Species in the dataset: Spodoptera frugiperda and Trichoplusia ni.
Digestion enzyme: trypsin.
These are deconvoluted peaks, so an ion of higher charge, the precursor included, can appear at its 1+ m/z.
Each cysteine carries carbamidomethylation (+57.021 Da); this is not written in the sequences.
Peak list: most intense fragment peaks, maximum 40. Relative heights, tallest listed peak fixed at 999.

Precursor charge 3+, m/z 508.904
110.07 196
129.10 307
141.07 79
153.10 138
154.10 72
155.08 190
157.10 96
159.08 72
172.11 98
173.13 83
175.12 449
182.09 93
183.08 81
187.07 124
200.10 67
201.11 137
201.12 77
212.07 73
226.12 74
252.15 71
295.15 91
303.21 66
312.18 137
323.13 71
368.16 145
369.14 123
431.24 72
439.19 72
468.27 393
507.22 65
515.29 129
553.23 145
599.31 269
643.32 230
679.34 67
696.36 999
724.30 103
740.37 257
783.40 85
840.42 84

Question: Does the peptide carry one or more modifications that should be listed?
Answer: Nope.

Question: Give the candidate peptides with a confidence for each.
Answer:
1. QAADANNGSPMGVHR: 99%

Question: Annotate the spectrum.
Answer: y6 696.36, y1 175.12, y4 468.27, internal GV-CO 129.10, y5 599.31, immonium H 110.07, b6-H2O 553.23, b4-H2O 368.16, y2 312.18, internal AD 187.07, b4-NH3 369.14, b8-H2O 724.30, a2 172.11, internal GV 157.10, b2-H2O 182.09, y2-NH3 295.15, y7 783.40, y8 840.42, b2-NH3 183.08, internal AD-CO 159.08, b5-H2O 439.19, b2 200.10, y6-NH3 679.34